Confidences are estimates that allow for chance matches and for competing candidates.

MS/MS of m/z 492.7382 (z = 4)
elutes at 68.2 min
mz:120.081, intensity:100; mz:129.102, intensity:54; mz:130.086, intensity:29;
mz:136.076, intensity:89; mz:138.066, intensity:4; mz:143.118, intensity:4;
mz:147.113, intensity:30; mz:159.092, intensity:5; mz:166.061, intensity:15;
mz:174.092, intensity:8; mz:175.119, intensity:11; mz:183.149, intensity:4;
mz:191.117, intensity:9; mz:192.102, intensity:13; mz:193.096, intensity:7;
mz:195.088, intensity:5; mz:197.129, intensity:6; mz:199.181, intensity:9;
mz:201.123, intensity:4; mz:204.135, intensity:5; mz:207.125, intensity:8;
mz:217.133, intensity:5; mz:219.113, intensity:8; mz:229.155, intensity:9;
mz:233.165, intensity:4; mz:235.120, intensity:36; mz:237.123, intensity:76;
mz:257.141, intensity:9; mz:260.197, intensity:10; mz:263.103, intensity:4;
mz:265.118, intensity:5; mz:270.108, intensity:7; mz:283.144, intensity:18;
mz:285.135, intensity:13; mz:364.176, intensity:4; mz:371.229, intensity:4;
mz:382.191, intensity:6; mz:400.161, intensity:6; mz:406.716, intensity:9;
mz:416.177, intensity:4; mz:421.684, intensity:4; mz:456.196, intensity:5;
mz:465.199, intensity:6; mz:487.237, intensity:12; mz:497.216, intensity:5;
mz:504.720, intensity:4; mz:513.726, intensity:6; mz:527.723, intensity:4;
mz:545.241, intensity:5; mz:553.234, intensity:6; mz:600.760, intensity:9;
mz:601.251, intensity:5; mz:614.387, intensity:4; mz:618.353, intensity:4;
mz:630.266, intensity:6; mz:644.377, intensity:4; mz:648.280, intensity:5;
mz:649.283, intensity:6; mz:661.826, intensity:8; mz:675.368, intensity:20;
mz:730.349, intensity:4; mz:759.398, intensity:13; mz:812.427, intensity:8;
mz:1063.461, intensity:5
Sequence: TYFPHFDFTHGSE(+14.02)QIK
Conf.: strong, 85%
Formula: C93H126N22O26 | Error: +1.2 ppm | Matched intensity: 67% | Bonds covered: 7 of 15 | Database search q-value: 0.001 | Measured neutral mass: 1966.924 Da | Order not fixed by the main ion series: T1-Y2, F3-P4, F6-T9, G11-Q14
Peak assignments:
mz:120.081, intensity:100, assignment:imm(F); mz:129.102, intensity:54, assignment:y1-H2O; mz:130.086, intensity:29, assignment:y1-NH3;
mz:136.076, intensity:89, assignment:imm(Y); mz:138.066, intensity:4, assignment:n/a; mz:143.118, intensity:4, assignment:n/a;
mz:147.113, intensity:30, assignment:y1; mz:159.092, intensity:5, assignment:n/a; mz:166.061, intensity:15, assignment:n/a;
mz:174.092, intensity:8, assignment:n/a; mz:175.119, intensity:11, assignment:n/a; mz:183.149, intensity:4, assignment:n/a;
mz:191.117, intensity:9, assignment:n/a; mz:192.102, intensity:13, assignment:n/a; mz:193.096, intensity:7, assignment:n/a;
mz:195.088, intensity:5, assignment:int(HG); mz:197.129, intensity:6, assignment:n/a; mz:199.181, intensity:9, assignment:n/a;
mz:201.123, intensity:4, assignment:n/a; mz:204.135, intensity:5, assignment:n/a; mz:207.125, intensity:8, assignment:int(PH-CO);
mz:217.133, intensity:5, assignment:n/a; mz:219.113, intensity:8, assignment:n/a; mz:229.155, intensity:9, assignment:n/a;
mz:233.165, intensity:4, assignment:n/a; mz:235.120, intensity:36, assignment:int(PH); mz:237.123, intensity:76, assignment:a2;
mz:257.141, intensity:9, assignment:int(HF-CO); mz:260.197, intensity:10, assignment:y2; mz:263.103, intensity:4, assignment:int(FD);
mz:265.118, intensity:5, assignment:b2; mz:270.108, intensity:7, assignment:n/a; mz:283.144, intensity:18, assignment:n/a;
mz:285.135, intensity:13, assignment:int(HF); mz:364.176, intensity:4, assignment:n/a; mz:371.229, intensity:4, assignment:y3-NH3;
mz:382.191, intensity:6, assignment:n/a; mz:400.161, intensity:6, assignment:int(HFD); mz:406.716, intensity:9, assignment:y7(2+);
mz:416.177, intensity:4, assignment:int(GSE(+14.02)Q); mz:421.684, intensity:4, assignment:n/a; mz:456.196, intensity:5, assignment:n/a;
mz:465.199, intensity:6, assignment:n/a; mz:487.237, intensity:12, assignment:y12(3+); mz:497.216, intensity:5, assignment:int(PHFD);
mz:504.720, intensity:4, assignment:n/a; mz:513.726, intensity:6, assignment:n/a; mz:527.723, intensity:4, assignment:n/a;
mz:545.241, intensity:5, assignment:n/a; mz:553.234, intensity:6, assignment:n/a; mz:600.760, intensity:9, assignment:n/a;
mz:601.251, intensity:5, assignment:n/a; mz:614.387, intensity:4, assignment:n/a; mz:618.353, intensity:4, assignment:n/a;
mz:630.266, intensity:6, assignment:n/a; mz:644.377, intensity:4, assignment:n/a; mz:648.280, intensity:5, assignment:n/a;
mz:649.283, intensity:6, assignment:n/a; mz:661.826, intensity:8, assignment:y11(2+); mz:675.368, intensity:20, assignment:y6;
mz:730.349, intensity:4, assignment:y12(2+); mz:759.398, intensity:13, assignment:n/a; mz:812.427, intensity:8, assignment:y7;
mz:1063.461, intensity:5, assignment:n/a

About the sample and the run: Protein cleavage by trypsin. Spectra from Q Exactive.